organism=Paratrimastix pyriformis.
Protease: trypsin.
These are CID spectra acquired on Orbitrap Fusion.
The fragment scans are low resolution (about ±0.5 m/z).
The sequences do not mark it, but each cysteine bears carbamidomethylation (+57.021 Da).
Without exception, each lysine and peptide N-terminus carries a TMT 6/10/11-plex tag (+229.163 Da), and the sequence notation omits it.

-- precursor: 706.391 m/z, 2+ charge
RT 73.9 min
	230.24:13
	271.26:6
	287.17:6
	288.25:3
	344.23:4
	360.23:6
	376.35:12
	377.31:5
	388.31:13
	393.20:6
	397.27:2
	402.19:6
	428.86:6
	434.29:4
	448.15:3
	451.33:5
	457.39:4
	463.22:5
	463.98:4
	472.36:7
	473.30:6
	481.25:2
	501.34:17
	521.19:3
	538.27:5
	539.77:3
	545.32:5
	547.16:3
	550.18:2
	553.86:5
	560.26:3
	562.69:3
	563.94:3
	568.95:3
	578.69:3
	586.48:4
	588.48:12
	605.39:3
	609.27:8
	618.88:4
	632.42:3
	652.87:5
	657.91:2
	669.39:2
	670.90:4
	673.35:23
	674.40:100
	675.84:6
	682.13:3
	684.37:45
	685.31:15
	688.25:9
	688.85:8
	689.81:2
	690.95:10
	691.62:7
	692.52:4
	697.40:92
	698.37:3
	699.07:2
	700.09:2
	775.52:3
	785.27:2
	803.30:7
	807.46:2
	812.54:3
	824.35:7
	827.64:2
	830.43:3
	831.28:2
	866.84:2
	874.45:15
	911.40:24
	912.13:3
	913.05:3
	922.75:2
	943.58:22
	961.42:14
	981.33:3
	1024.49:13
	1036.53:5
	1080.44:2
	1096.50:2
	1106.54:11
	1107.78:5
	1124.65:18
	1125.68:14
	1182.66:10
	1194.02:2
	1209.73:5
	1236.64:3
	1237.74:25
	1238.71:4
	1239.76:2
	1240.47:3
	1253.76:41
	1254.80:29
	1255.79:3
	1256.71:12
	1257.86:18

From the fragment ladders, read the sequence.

The precursor at m/z 706.391, charge 2+, has a neutral mass of 1410.767 Da.

y series, read from the C-terminus, beginning at water plus a proton (19.018):
y(n) 451.33: +432.31 = unidentified residues
y(n) 538.27: +86.94 = S
y(n) 609.27: +71.00 = A
y(n) 911.40: +302.13 = unidentified residues
y(n) 1024.49: +113.09 = L/I
Gap between the last y ion and the whole peptide (MH+): 387.28 = maybe A + S, or G + T, after taking off the terminal +229.16; order not shown

b series, reading in from the N-terminus, initial value a proton (1.007):
b1 287.17: +286.16 = G with the terminal +229.16
b2 388.31: +101.14 = T
b3 501.34: +113.03 = L/I
b4 588.48: +87.14 = S
b(n) 874.45: +285.97 = unidentified residues
b(n) 961.42: +86.97 = S
b(n) 1124.65: +163.23 = Y
b(n) 1237.74: +113.09 = L/I
The gap from the last b ion to the whole peptide (MH+, less water) is 156.02, which corresponds to R

b 588.48 plus y 609.27 differs from the neutral mass plus two protons by 215.03 = maybe N + T, or Q + S; order not shown

The steps fix GTLS[215.03 Da]ASYLR, where a mass stands for residues that they leave open. L is written for L/I.

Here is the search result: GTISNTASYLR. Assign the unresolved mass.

NT weighs 215.091, for the gap of 215.03.
The peptide's calculated mass is 1410.767 Da.

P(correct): 99%
Peak labels:
- 271.26: y_2-NH3
- 287.17: b_1
- 360.23: a_2
- 388.31: b_2
- 434.29: y_3-NH3
- 451.33: y_3
- 501.34: b_3
- 538.27: y_4
- 588.48: b_4
- 609.27: y_5
- 674.40: a_5
- 684.37: b_5-H2O
- 685.31: b_5-H2O M+1
- 697.40: precursor-H2O²⁺
- 807.46: y_7-NH3
- 874.45: b_7
- 911.40: y_8
- 943.58: b_8-H2O
- 961.42: b_8
- 1024.49: y_9
- 1106.54: b_9-H2O
- 1124.65: b_9
- 1237.74: b_10
- 1238.71: b_10 M+1